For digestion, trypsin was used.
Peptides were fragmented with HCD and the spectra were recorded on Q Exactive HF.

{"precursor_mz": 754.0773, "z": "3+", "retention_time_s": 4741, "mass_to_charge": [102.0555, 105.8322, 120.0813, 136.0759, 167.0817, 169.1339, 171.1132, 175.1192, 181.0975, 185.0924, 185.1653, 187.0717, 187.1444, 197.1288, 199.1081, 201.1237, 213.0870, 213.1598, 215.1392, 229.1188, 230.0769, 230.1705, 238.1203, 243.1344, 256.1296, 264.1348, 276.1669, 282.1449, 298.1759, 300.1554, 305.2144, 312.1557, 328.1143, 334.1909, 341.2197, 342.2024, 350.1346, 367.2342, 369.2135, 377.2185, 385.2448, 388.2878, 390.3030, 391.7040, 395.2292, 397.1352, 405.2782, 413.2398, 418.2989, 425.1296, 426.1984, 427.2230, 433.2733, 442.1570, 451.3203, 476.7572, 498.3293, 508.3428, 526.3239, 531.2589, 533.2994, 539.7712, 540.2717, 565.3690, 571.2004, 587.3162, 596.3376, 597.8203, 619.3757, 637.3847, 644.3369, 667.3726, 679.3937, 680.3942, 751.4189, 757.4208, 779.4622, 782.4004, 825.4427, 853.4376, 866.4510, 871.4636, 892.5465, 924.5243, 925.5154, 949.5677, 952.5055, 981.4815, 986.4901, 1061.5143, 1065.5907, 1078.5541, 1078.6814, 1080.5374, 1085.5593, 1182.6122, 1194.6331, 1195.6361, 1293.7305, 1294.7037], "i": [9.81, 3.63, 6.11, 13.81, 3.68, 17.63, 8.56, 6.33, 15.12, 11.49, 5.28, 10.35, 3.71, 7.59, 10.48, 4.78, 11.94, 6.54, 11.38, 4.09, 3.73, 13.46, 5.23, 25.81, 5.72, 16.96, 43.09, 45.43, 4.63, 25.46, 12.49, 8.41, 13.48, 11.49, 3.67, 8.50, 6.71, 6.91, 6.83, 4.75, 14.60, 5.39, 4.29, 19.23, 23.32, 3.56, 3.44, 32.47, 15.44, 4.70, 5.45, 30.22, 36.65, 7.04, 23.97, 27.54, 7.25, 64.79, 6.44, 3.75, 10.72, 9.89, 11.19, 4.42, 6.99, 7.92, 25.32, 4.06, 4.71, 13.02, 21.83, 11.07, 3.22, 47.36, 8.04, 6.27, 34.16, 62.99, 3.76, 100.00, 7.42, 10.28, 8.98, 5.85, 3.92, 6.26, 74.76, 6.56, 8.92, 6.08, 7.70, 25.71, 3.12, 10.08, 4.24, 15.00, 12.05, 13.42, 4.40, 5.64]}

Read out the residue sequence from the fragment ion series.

The 3+ precursor at m/z 754.0773 corresponds to a neutral mass of 2259.210 Da.

Stepping through the y ions from the C-terminus, beginning from water plus a proton (19.018):
y1 175.1192: +156.1014 = R
y2 276.1669: +101.0477 = T
y? 587.3162: +311.1493 = an open gap
y? 644.3369: +57.0207 = G
y? 757.4208: +113.0839 = L/I
y? 871.4636: +114.0428 = N
y? 986.4901: +115.0265 = D
y? 1085.5593: +99.0692 = V
y? 1182.6122: +97.0529 = P
From the last y ion up to MH+: 1077.61 = an open gap

Start at 1.007 (a proton) and follow the b series from the N-terminus:
b1 418.2989: +417.2916 = L/I with the terminal +304.21
b2 565.3690: +147.0701 = F
b3 680.3942: +115.0252 = a mass that would fit D
b4 779.4622: +99.0680 = V
b5 892.5465: +113.0843 = L/I
b6 949.5677: +57.0212 = G

Given the precursor mass, the b ion at 949.5677 and the y ion at 1182.6122 break bonds that are 129.04 apart: E

From these steps alone: [TMTpro]-LF[115.0252 Da]VLGEPVDNLG[311.1493 Da]TR. I and L are not distinguished.

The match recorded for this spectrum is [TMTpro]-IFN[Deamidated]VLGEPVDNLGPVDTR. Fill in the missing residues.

Gap 115.0252 -> N[Deamidated] (115.027)
Gap 311.1493 -> PVD (311.148)
Peptide mass: 2259.207 Da (calculated).

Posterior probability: 99%
Fragment annotation: 782.4004 y15-NH3 2+, 680.3942 b3, 282.1449 internal LGE-H2O, 276.1669 y2, 779.4622 b4, 300.1554 internal LGE, 644.3369 y6, 418.2989 b1, 1182.6122 y11, 305.2144 intact tag, 871.4636 y8, 102.0555 Imm-E, 892.5465 b5, 986.4901 y9, 312.1557 internal PVD, 587.3162 y5, 367.2342 internal LGPV, 175.1192 y1, 757.4208 y7, 949.5677 b6, 120.0813 Imm-F, 426.1984 internal PVDN, 565.3690 b2, 390.3030 a1, 1085.5593 y10